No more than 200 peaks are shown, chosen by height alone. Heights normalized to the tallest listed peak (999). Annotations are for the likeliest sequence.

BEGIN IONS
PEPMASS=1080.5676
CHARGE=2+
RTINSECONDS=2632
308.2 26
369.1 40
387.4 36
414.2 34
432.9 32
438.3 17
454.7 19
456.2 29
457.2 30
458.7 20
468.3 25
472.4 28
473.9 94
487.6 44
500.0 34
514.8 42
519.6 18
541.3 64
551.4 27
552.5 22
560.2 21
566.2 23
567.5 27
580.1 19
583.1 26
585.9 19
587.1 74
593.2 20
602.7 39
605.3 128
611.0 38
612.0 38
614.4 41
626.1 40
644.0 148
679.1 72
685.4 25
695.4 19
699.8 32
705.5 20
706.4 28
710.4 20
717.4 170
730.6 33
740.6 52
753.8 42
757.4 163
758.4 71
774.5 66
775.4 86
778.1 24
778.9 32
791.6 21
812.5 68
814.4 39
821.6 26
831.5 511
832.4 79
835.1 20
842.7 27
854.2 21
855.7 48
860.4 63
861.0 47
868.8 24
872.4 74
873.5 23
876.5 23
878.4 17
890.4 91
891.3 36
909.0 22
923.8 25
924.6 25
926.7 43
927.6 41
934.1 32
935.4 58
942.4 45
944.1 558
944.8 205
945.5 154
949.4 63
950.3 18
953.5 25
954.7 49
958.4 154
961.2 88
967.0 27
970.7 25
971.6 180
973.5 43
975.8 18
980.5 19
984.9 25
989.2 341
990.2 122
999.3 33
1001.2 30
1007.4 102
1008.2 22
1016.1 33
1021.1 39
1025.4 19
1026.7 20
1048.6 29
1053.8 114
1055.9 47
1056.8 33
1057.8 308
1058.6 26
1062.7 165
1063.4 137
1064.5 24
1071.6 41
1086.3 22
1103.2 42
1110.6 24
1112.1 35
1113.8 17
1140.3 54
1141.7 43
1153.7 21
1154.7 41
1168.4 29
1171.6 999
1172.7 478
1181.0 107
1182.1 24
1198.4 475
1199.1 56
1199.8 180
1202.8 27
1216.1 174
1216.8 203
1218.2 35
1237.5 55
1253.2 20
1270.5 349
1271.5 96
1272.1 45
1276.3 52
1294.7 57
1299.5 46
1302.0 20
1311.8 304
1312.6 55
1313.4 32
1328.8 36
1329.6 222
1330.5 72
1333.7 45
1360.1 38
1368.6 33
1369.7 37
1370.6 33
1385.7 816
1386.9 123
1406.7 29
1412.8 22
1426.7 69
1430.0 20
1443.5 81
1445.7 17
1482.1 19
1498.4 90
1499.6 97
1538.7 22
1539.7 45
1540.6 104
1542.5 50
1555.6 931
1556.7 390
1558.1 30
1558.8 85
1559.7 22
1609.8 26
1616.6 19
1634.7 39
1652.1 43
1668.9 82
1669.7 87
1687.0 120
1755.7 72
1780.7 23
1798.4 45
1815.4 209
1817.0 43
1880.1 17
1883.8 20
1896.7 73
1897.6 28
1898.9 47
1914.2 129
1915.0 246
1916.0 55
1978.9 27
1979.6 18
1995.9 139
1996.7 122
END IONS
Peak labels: 605.3 = b5, 717.4 = y6, 757.4 = b7-18, 775.4 = b7, 814.4 = y7-17, 831.5 = y7, 832.4 = y7 M+1, 872.4 = b8-18, 890.4 = b8, 891.3 = b8 M+1, 971.6 = b9-18, 989.2 = b9, 990.2 = b9 M+1, 1057.8 = y9, 1153.7 = y10-18, 1171.6 = y10, 1172.7 = y10 M+1, 1216.8 = b11, 1270.5 = y11, 1271.5 = y11 M+1, 1311.8 = b12-18, 1329.6 = b12, 1330.5 = b12 M+1, 1385.7 = y12, 1386.9 = y12 M+1, 1426.7 = b13-17, 1443.5 = b13, 1540.6 = b14-18, 1555.6 = y14, 1556.7 = y14 M+1, 1558.8 = b14, 1559.7 = b14 M+1, 1668.9 = y15, 1687.0 = b15, 1915.0 = b17, 1916.0 = b17 M+1, 1995.9 = b18-18, 1996.7 = b18-18 M+1
First choice: EFQSLGLDVNILNDQEVVK
How sure: 0.99
Modifications: none; Matched intensity: 51%; Bond coverage: 12 of 18; Source protein: DNA-directed RNA polymerase subunit beta (rpoB, A0A1F2PEM3); Position in protein: 1152-1170; Precursor neutral mass: 2159.121 Da

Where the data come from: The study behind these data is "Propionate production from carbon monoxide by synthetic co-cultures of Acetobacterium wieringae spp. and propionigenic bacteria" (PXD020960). Species listed for the study: Acetobacterium wieringae and Anaerotignum neopropionicum DSM 3847. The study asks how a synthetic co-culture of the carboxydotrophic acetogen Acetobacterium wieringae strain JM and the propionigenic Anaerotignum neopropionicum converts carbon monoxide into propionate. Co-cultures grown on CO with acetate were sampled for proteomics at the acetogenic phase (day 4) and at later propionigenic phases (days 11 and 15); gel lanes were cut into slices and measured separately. Recorded for this sample: strain: Acetobacterium wieringae strain JM + Anaerotignum neopropionicum DSM 3847; material: cell pellet; treatment: carbon monoxide with 20 mM acetate; medium: basal medium with 1 mM formate, 0.1 g/L yeast extract, 20 mM acetate, CO/N2/CO2 (50:30:20) headspace; time: day 4; extract: SDS lysate, in-gel trypsin digest; fraction: gel slice 1. Proteins were digested with trypsin. Precursors were fragmented using CID; instrument: LTQ Orbitrap. Fragments were measured at unit resolution, so match them within 0.5 m/z.